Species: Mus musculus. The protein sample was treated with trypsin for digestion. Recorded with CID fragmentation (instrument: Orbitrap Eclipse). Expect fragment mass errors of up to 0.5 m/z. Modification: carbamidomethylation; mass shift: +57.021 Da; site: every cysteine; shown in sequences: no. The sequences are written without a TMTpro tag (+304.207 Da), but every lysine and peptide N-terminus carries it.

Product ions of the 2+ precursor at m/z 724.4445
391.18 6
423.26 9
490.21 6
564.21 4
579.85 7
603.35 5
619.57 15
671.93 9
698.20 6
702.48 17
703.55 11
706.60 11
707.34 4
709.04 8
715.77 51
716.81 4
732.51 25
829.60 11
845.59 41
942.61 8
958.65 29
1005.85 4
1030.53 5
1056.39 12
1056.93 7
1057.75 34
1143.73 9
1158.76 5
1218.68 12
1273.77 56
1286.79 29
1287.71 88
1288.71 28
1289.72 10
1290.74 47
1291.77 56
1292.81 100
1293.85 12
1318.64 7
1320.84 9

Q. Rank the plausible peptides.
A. SNLLLLVTDR
P(correct): 99%

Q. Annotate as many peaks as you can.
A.
| m/z | ion |
|---|---|
| 391.18 | y3 |
| 490.21 | y4 |
| 603.35 | y5 |
| 619.57 | b3 |
| 715.77 | p-18^2 |
| 732.51 | b4 |
| 829.60 | y7 |
| 845.59 | b5 |
| 942.61 | y8 |
| 958.65 | b6 |
| 1057.75 | b7 |
| 1158.76 | b8 |
| 1273.77 | b9 |

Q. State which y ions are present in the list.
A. y3, y4, y5, y7 and y8.

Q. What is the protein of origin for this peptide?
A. Voltage-dependent calcium channel subunit alpha-2/delta-4 (Cacna2d4, Q5RJF7), residues 1027 to 1036.